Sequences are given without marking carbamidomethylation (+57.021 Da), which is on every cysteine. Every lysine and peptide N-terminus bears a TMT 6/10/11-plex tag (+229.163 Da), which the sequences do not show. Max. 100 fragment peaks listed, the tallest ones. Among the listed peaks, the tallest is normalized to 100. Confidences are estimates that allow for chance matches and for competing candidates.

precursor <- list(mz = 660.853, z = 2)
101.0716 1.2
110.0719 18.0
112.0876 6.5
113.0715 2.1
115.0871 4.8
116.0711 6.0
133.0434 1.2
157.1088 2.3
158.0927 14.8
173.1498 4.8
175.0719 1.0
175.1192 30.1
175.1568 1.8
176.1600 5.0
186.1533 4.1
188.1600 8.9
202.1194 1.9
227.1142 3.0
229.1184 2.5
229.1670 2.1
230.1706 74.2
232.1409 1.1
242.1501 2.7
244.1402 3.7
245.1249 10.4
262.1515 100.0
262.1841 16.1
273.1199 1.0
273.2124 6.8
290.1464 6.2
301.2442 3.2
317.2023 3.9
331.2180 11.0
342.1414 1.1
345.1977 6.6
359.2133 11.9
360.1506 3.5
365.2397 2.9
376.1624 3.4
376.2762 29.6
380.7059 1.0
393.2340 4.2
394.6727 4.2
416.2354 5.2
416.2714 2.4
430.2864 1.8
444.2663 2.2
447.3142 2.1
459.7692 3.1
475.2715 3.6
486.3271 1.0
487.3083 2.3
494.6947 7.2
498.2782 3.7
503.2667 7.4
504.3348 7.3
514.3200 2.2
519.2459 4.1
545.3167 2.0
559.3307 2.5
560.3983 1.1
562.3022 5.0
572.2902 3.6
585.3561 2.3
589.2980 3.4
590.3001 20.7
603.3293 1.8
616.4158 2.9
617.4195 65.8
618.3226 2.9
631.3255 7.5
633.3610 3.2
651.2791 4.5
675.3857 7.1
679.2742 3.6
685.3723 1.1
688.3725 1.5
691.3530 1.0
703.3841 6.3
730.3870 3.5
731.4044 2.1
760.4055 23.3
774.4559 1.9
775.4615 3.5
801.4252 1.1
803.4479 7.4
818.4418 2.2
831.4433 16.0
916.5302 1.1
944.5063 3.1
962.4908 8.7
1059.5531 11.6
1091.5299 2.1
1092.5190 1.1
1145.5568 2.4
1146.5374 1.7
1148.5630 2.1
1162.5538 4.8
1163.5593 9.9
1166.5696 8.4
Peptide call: EGSSIGAIDSR
ID confidence: secure, 99%
Mods: only the fixed ones | Calculated monoisotopic mass: 1319.6884 Da | Share of listed intensity explained: 54% | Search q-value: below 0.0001 | Organism: Mus musculus | Observed mass: 1319.691 Da | Order taken from the database: I8-D9
Peak assignments: 175.1192 (y1), 262.1515 (y2), 618.3226 (y6), 731.4044 (y7), 818.4418 (y8), 962.4908 (y10), 359.2133 (b1), 416.2354 (b2), 503.2667 (b3), 590.3001 (b4), 703.3841 (b5), 760.4055 (b6), 831.4433 (b7), 1059.5531 (b9), 157.1088 (y1-H2O), 158.0927 (y1-NH3), 244.1402 (y2-H2O), 245.1249 (y2-NH3), 360.1506 (y3-NH3), 572.2902 (b4-H2O), 685.3723 (b5-H2O), 331.2180 (a1), 475.2715 (a3), 562.3022 (a4), 675.3857 (a5), 803.4479 (a7), 175.0719 (int. SS), 229.1184 (int. ID), 242.1501 (int. IGA), 112.0876 (immonium R-NH3), 230.1706 (intact tag)

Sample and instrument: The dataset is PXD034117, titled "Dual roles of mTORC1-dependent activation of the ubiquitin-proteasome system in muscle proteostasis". The sample originates from Mus musculus. Sample conditions: material: skeletal muscle. Enzyme used for proteolysis: trypsin. The peptides were measured on Q Exactive HF.